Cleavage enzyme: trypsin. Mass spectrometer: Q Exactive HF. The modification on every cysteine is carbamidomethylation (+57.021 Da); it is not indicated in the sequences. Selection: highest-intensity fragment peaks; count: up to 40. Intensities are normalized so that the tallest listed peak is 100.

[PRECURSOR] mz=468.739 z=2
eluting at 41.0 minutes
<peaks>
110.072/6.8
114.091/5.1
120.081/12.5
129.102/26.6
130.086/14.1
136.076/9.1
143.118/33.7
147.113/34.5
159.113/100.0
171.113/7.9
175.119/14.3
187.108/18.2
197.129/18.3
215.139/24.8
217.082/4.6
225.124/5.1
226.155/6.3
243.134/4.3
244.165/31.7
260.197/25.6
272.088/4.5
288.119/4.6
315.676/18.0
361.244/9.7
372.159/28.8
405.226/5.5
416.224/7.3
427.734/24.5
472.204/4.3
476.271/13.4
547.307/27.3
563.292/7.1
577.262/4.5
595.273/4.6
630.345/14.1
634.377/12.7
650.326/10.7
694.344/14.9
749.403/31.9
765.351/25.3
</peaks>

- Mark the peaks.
  129.10 is y1-H2O; 130.09 is y1-NH3; 147.11 is y1; 215.14 is a2; 225.12 is b2-H2O; 243.13 is b2; 260.20 is y2; 288.12 is internal ASE; 372.16 is b3-H2O; 476.27 is y4; 547.31 is y5; 630.35 is y6-CH4SO; 694.34 is y6

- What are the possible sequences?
  #1 ELM[Oxidation]ASEIK (confidence 99%)

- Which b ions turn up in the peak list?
  b2.

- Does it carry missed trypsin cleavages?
  Missed cleavages: none.

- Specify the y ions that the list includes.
  y1, y2, y4, y5 and y6.